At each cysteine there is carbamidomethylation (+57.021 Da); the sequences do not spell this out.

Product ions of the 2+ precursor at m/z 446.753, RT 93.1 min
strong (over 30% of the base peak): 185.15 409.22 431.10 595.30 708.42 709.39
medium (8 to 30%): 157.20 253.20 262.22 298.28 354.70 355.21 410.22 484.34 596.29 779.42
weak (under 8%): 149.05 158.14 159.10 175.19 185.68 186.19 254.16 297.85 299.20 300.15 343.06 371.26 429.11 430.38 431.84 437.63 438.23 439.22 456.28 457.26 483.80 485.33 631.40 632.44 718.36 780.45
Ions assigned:
| m/z | ion |
|---|---|
| 175.19 | y1 +R |
| 262.22 | y2 +S |
| 409.22 | y3 +F |
| 595.30 | y4 +W |
| 708.42 | y5 +L |
| 354.70 | y5^2+ |
| 779.42 | y6 +A |
| 185.15 | b2 +IA |
| 298.28 | b3 +L |
| 484.34 | b4 +W |
| 631.40 | b5 +F |
| 157.20 | a2 |
| 456.28 | a4 |
| 410.22 | y3 isotope |
| 485.33 | b4 isotope |
| 596.29 | y4 isotope |
| 632.44 | b5 isotope |
| 709.39 | y5 isotope |
| 780.45 | y6 isotope |
Top candidate: IALWFSR - 99%
PTMs: none
Calculated mass: 891.4967 Da
Intensity explained: 81%

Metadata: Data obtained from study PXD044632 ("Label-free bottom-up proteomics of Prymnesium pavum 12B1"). Taxonomy: Prymnesium parvum. Recorded for this sample: strain: 12B1; material: lyophilized cell pellet; extract: tryptic peptides (urea/SDS lysate). Protein cleavage by trypsin. Setup: Orbitrap Fusion, CID. Fragment tolerance: 0.5 m/z.